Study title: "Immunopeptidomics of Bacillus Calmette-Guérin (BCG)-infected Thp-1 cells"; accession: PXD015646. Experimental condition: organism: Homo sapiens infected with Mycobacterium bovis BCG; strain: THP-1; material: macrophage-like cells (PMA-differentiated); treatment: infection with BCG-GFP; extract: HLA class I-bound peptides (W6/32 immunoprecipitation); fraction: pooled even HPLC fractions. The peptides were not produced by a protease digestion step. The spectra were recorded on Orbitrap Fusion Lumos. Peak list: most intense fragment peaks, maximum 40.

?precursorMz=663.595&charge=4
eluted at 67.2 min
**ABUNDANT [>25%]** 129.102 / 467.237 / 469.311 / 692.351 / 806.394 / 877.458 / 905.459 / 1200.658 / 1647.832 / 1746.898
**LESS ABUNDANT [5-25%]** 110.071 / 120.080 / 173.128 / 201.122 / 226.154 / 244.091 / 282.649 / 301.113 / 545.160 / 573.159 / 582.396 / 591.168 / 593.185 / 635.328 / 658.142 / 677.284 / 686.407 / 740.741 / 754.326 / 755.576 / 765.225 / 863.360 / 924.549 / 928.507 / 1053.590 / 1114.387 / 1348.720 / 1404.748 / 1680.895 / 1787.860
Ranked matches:
1. RYFPAGNVVNEGFFEENVLPPKK 99%
Theoretical neutral mass: 2650.3544 Da; Intensity explained: 70%; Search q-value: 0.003
Peak assignments:
469.311 y(4)
582.396 y(5)
924.549 y(8)
1053.590 y(9)
1200.658 y(10)
1404.748 y(12)
1647.832 y(14)
1746.898 y(15)
467.237 b(3)
282.649 b(4)++
635.328 b(5)
692.351 b(6)
806.394 b(7)
905.459 b(8)
129.102 y(1)-H2O
226.154 int PK
244.091 int NE
301.113 int NEG
120.080 F immonium